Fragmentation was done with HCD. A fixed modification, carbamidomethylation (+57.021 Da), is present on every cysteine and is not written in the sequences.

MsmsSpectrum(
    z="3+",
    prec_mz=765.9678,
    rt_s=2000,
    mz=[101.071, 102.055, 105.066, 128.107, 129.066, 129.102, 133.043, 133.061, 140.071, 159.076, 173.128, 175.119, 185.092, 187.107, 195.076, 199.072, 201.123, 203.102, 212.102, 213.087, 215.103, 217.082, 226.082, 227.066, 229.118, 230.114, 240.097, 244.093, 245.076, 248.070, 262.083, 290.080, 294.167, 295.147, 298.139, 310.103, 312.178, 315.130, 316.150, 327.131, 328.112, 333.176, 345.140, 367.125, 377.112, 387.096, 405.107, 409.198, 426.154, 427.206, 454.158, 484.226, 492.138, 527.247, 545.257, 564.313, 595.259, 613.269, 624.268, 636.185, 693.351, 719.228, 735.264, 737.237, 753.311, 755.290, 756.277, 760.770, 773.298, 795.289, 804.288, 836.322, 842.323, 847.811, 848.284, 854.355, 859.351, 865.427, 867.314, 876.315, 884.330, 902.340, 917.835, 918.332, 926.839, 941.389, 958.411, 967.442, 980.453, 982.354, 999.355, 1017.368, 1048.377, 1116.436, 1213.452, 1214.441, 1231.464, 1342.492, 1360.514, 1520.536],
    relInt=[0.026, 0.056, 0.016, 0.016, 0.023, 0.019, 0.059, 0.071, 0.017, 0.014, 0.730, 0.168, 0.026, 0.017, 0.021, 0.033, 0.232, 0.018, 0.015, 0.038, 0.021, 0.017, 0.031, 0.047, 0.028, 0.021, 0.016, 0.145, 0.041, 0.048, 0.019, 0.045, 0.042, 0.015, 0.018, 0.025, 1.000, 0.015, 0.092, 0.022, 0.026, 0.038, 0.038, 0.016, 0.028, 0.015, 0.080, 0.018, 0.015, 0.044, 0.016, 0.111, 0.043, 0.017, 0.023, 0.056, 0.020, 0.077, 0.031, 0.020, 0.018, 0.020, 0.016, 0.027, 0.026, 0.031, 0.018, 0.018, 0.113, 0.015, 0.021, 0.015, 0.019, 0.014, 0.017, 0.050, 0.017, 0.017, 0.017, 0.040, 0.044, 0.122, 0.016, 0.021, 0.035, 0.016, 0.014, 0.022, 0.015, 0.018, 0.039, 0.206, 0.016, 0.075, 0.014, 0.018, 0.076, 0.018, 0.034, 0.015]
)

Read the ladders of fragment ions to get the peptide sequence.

With a charge of 3+, the precursor at m/z 765.9678 amounts to 2294.882 Da as a neutral molecule.

Stepping through the y ions from the C-terminus, beginning from water plus a proton (19.018):
y1 175.119: +156.101 = R
y2 312.178: +137.059 = H
y3 427.206: +115.028 = maybe D
y4 484.226: +57.020 = G
y5 613.269: +129.043 = E
y6 773.298: +160.029 = C(+57.02)
y7 902.340: +129.042 = E
y8 1017.368: +115.028 = D
y9 1116.436: +99.068 = V
y10 1231.464: +115.028 = D
y11 1360.514: +129.050 = E
y12 1520.536: +160.022 = C(+57.02)
Going from the last y ion to the whole peptide (MH+): 775.35 = a stretch of undetermined residues

b ladder (N-terminus first), start = proton (1.007):
b2 201.123: +200.116 = a gap, perhaps L/I + S, or T + V
b3 316.150: +115.027 = D
b5 545.257: +229.107 = a gap, perhaps Q + T

Joining the ladders at b 545.257 and y 1520.536: 231.10 = a stretch of undetermined residues

The steps fix [200.116]D[229.107][231.10]CEDVDECEG[115.028]HR, where a mass stands for residues that they leave open.

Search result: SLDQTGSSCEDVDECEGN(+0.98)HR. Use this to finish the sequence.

200.116 Da is SL, whose residues add up to 200.116.
229.107 Da is QT, whose residues add up to 229.106.
231.10 Da is GSS, whose residues add up to 231.086.
115.028 Da is N(+0.98), whose residues add up to 115.027.
Whole peptide: calculated 2294.865 Da, measured 2294.882.

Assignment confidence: 99%
Ion assignments:
101.071 Imm-Q
102.055 Imm-E
133.043 Imm-C(cam)
159.076 internal TG
173.128 a2
175.119 y1
187.107 internal DV-CO
201.123 b2
212.102 internal QT-H2O
215.103 internal DV
217.082 internal ED-CO
227.066 internal ED-H2O
229.118 internal LD
230.114 internal QT
244.093 internal DQ
245.076 internal ED
248.070 internal SC
290.080 internal CE
294.167 y2-H2O
298.139 b3-H2O
312.178 y2
316.150 b3
327.131 internal DQT-H2O
345.140 internal DQT
377.112 internal SCE
387.096 internal CED-H2O
405.107 internal CED
427.206 y3
484.226 y4
492.138 internal SCED
527.247 b5-H2O
545.257 b5
595.259 y5-H2O
613.269 y5
755.290 y6-H2O
756.277 y6-NH3
760.770 y12(2+)
773.298 y6
795.289 y13-H2O(2+)
804.288 y13(2+)
847.811 y14(2+)
867.314 y15-H2O(2+)
876.315 y15(2+)
884.330 y7-H2O
902.340 y7
917.835 y16-H2O(2+)
918.332 y16-NH3(2+)
926.839 y16(2+)
982.354 y17-NH3(2+)
999.355 y8-H2O
1017.368 y8
1048.377 y18(2+)
1116.436 y9
1213.452 y10-H2O
1214.441 y10-NH3
1231.464 y10
1342.492 y11-H2O
1360.514 y11
1520.536 y12